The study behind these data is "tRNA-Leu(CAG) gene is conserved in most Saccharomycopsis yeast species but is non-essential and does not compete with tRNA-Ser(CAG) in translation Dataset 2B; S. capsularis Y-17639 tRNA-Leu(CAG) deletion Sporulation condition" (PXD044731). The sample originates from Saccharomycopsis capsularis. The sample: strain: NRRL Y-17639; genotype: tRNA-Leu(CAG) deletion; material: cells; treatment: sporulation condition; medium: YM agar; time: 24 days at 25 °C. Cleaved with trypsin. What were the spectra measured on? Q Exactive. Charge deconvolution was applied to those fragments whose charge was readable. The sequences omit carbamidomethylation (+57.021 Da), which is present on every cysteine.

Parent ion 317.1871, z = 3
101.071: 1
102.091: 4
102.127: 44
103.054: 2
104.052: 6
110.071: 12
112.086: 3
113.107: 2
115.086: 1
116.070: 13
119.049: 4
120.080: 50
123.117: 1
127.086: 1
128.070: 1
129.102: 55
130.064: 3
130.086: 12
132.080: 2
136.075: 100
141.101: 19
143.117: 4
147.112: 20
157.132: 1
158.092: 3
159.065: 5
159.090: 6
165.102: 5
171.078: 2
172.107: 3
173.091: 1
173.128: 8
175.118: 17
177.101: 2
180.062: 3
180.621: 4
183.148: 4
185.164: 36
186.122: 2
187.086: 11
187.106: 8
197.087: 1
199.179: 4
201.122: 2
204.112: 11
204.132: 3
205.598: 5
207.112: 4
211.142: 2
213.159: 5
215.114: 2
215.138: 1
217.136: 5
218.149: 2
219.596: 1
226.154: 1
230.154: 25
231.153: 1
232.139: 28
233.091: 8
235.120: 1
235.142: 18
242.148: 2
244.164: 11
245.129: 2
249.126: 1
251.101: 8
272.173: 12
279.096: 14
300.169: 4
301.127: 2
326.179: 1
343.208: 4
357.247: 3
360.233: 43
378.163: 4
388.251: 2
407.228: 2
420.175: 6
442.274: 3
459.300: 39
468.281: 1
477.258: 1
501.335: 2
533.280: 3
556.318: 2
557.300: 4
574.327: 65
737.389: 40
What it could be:
- LVYDVKGR (confident)
Calculated monoisotopic mass: 948.5393 Da
Precursor mass error: +0.2 ppm
Intensity explained: 51%
Backbone bonds with an ion: 6 of 7
Measured neutral mass: 948.539 Da
Fragment assignments:
175.118  y1
232.139  y2
360.233  y3
180.621  y3++
459.300  y4
230.154  y4++
574.327  y5
737.389  y6
213.159  b2
158.092  y1-NH3
215.114  y2-NH3
343.208  y3-NH3
172.107  y3-NH3++
442.274  y4-NH3
556.318  y5-H2O
557.300  y5-NH3
185.164  a2
186.122  internal KG
251.101  internal YD-CO
279.096  internal YD
378.163  internal VYD
112.086  imm(R-NH3)
136.075  imm(Y)